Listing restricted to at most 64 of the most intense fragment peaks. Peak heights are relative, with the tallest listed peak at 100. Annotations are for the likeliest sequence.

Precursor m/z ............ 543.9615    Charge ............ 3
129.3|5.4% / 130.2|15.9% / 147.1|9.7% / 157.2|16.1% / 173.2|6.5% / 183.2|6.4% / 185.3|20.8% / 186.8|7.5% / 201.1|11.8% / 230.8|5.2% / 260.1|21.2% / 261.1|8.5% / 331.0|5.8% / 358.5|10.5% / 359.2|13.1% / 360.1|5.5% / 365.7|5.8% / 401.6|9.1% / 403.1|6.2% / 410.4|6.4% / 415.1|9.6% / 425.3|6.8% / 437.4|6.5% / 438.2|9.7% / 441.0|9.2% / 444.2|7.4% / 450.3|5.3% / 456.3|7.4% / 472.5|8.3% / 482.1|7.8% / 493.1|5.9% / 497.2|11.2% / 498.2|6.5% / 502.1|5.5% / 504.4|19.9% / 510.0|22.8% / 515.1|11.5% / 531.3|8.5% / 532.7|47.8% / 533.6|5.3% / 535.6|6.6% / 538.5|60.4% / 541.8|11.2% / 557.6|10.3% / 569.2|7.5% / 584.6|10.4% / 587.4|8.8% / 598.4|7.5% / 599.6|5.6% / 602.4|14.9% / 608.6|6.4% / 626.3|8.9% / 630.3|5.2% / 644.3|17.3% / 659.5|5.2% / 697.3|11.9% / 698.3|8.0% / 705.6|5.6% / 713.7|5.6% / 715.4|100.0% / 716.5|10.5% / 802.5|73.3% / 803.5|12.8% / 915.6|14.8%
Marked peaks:
y1	147.1
a2	157.2
b2	185.3
y2	260.1
b8++ or y7++	358.5
y3	359.2
y8++	401.6
b9++	415.1
y4	472.5
b6-H2O	497.2
b6	515.1
y5	587.4
b7-H2O	626.3
b7	644.3
y7-H2O or b8-H2O	697.3
y7	715.4
y7 M+1	716.5
y8	802.5
y8 M+1	803.5
y9	915.6
ID: IAGSADEALSGADLVLK
Confidence: very strong
Molecular formula: C70H120N18O26
Theoretical neutral mass: 1628.8621 Da
Mass error: +0.3 ppm
Share of listed intensity explained: 47%
Cleavages seen: 11 of 16

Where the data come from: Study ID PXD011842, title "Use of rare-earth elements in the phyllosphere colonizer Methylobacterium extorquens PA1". Sampled organism(s): Methylorubrum extorquens PA1. Sample conditions: strain: PA1; material: bacterial cells; setting: in planta (Arabidopsis thaliana phyllosphere). The digest was prepared with trypsin. Note that the data were acquired on Orbitrap Fusion with HCD fragmentation. Fragment tolerance: 0.5 m/z.